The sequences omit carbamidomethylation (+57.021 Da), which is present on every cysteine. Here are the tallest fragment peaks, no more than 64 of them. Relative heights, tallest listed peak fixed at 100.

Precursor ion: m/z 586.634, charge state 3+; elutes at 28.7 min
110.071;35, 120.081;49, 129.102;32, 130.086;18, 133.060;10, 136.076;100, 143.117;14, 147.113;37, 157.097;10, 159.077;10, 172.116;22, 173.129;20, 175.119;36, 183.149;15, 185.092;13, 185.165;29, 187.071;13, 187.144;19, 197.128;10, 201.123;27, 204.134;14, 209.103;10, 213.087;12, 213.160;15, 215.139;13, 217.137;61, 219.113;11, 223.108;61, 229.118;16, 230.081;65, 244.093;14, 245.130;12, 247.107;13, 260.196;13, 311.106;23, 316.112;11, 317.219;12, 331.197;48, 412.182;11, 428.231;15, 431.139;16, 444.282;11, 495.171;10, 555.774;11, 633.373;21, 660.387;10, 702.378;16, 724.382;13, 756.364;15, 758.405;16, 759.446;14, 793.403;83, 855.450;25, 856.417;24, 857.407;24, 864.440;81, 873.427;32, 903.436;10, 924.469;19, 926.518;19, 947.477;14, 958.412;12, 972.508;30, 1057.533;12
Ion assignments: 147.113 (y1 +K); 331.197 (y3 +PS); 444.282 (y4 +L); 758.405 (y7 +DAQ); 855.450 (y8 +P); 428.231 (y8++); 215.139 (b2 +LT); 756.364 (b7); 903.436 (b8 +F); 129.102 (y1-H2O); 130.086 (y1-NH3); 157.097 (y3-H2O++); 197.128 (b2-H2O); 187.144 (a2); 412.182 (internal PDAQ); 110.071 (immonium H); 120.081 (immonium F)
Candidates, best first:
* LTEFHGAFPDAQLPSK [probable]
Mods: none
Formula: C81H120N20O24
Bond coverage: 7 of 15
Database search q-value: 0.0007
From protein: Sorting nexin-14 (SNX14, Q9Y5W7)
Taxon: Homo sapiens
Precursor neutral mass: 1756.880 Da
Order taken from the database: L1-T2, E3-A7, D10-Q12, P14-S15

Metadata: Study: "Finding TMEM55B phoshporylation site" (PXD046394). Sample from Homo sapiens. Experimental condition: strain: U2OS; material: cells; genotype: TMEM55B wild type-GFP expression (adenovirus); extract: GFP pull-down, gel band, chymotrypsin digest. Acquisition: HCD on Orbitrap Fusion Lumos.